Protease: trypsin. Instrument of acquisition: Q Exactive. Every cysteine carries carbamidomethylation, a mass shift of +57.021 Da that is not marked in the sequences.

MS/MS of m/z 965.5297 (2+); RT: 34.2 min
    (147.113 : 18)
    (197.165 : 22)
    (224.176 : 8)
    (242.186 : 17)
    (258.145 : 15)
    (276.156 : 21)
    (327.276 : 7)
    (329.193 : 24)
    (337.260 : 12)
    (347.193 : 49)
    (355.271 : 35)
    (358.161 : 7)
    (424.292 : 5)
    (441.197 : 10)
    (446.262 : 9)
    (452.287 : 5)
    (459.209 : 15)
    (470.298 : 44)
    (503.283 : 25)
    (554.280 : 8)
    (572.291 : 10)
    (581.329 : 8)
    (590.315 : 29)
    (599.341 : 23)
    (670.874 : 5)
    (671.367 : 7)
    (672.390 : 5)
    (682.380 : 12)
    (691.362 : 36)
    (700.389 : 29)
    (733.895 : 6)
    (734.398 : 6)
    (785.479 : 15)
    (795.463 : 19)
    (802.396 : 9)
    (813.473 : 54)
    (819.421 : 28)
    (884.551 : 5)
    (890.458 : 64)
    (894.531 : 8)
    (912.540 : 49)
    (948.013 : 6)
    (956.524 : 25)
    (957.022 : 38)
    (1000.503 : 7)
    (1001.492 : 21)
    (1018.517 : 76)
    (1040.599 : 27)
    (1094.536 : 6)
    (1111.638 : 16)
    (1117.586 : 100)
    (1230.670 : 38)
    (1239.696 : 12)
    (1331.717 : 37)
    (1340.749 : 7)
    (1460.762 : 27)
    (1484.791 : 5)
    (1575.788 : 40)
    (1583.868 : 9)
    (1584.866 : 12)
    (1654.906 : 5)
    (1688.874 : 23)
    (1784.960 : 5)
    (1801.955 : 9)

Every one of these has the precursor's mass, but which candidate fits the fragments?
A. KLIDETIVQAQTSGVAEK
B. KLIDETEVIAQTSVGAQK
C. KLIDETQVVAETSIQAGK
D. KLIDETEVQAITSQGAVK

A = KLIDETIVQAQTSGVAEK. b and y ions that find a matching peak: 32 for A, 14 for B, 12 for C and 13 for D.

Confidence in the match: 99%
Peak identities: {"147.113": "y1", "224.176": "b2-H2O", "242.186": "b2", "258.145": "y2-H2O", "276.156": "y2", "327.276": "a3", "337.260": "b3-H2O", "347.193": "y3", "355.271": "b3", "358.161": "IDE internal", "446.262": "y4", "452.287": "b4-H2O", "459.209": "IDET internal", "470.298": "b4", "503.283": "y5", "581.329": "b5-H2O", "590.315": "y6", "599.341": "b5", "670.874": "b12 2+", "671.367": "b12 2+ iso1", "672.390": "a6", "682.380": "b6-H2O", "691.362": "y7", "700.389": "b6", "733.895": "b14-H2O 2+", "734.398": "b14-H2O 2+ iso1", "785.479": "a7", "795.463": "b7-H2O", "802.396": "y8-NH3", "813.473": "b7", "819.421": "y8", "884.551": "a8", "890.458": "y9", "894.531": "b8-H2O", "912.540": "b8", "956.524": "prec-H2O 2+", "957.022": "prec-NH3 2+", "1000.503": "y10-H2O", "1001.492": "y10-NH3", "1018.517": "y10", "1040.599": "b9", "1111.638": "b10", "1117.586": "y11", "1230.670": "y12", "1239.696": "b11", "1331.717": "y13", "1340.749": "b12", "1460.762": "y14", "1484.791": "b14", "1575.788": "y15", "1583.868": "b15", "1584.866": "b15 iso1", "1654.906": "b16", "1688.874": "y16", "1801.955": "y17"}